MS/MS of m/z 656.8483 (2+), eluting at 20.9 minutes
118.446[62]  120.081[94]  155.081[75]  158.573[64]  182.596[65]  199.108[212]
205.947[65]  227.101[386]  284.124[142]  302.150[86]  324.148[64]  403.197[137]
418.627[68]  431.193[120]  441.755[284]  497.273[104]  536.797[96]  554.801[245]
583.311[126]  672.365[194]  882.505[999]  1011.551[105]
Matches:
  FGPEPITSHSLK [very likely]
Formula: C60H93N15O18; Mass error: -0.2 ppm; Share of listed intensity explained: 87%; Bonds covered: 5 of 11; Protein's organism: Eubacterium maltosivorans; Residues the ladder does not order: P5-I6, T7-K12
Annotation:
- immonium F, 120.081
- internal GP, 155.081
- internal PE-CO, 199.108
- internal PE, 227.101
- internal GPE, 284.124
- b3, 302.150
- a4, 403.197
- b4, 431.193
- y8++, 441.755
- y9-H2O++, 497.273
- y10++, 554.801
- y11++, 583.311
- y6, 672.365
- y8, 882.505
- y9, 1011.551

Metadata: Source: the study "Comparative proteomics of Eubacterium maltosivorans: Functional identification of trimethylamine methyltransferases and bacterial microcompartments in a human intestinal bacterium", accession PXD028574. The sample derives from Eubacterium maltosivorans. Experimental condition: material: cells; medium: basal medium with 2.5 g/L peptone and 2.5 g/L yeast extract; treatment: carnitine; dose: 20 mM; time: late exponential phase. Proteins were proteolysed with trypsin. How were the spectra acquired? On Orbitrap Exploris 480, using HCD.